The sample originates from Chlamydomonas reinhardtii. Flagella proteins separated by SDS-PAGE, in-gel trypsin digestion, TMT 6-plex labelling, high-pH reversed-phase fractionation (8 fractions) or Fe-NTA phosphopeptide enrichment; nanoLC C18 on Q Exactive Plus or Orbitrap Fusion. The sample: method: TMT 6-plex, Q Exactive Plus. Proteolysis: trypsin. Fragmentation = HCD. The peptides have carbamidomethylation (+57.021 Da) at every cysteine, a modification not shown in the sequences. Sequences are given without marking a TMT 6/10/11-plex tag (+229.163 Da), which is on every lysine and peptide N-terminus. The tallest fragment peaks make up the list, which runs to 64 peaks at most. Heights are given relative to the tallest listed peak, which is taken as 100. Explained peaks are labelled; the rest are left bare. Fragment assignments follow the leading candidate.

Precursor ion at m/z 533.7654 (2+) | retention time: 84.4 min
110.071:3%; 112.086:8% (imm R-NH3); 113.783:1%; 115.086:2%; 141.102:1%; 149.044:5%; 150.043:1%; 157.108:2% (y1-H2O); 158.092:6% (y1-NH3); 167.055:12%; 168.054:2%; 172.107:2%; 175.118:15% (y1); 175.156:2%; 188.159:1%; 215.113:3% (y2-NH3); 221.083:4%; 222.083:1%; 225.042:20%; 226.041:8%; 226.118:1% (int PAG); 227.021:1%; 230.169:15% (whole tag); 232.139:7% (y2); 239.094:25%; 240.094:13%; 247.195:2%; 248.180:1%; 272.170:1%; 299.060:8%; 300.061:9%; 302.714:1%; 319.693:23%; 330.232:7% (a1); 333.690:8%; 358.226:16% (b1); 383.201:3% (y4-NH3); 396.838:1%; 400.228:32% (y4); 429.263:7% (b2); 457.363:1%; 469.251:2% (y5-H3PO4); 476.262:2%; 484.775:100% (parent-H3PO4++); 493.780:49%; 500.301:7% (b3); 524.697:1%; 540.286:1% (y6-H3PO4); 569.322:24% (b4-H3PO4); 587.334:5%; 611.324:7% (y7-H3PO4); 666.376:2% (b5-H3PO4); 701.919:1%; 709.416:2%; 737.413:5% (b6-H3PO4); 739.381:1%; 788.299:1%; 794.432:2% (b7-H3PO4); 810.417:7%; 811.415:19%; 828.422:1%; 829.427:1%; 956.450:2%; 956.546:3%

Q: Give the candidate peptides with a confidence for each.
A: QAAS(ph)PAGR
Estimated probability: 99%

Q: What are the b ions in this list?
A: b1, b2 and b3.